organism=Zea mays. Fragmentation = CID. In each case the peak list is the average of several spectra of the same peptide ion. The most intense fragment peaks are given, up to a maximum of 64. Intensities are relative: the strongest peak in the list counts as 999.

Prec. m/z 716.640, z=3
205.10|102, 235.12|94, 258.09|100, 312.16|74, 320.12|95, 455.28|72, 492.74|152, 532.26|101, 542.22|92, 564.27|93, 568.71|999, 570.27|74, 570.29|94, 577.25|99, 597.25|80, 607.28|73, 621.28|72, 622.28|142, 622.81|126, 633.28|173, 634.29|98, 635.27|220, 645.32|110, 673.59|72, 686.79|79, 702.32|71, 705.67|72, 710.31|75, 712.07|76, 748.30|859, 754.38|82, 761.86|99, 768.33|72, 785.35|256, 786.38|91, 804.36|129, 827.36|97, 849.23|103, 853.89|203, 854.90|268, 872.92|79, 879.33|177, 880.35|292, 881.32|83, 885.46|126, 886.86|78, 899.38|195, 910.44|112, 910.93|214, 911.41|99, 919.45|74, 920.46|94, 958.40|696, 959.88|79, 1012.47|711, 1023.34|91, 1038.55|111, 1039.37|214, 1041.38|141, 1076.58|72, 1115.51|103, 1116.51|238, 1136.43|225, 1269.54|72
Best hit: TMSLVHDDLPC[+57.0215]MDDDDLR
Est. probability: 90%
Theoretical neutral mass: 2146.8969 Da
Intensity explained: 47%
Explained peaks:
y9++: 568.71
y6: 748.30
b9: 1012.47
y16++: 958.40
y9: 1136.43
b11++: 635.27
y8: 1039.37
b8: 899.38
y7: 879.33
y5: 633.28
a2: 205.10
internal PC[+57.0215]: 258.09
y5 isotope: 634.29
b3: 320.12
b11: 1269.54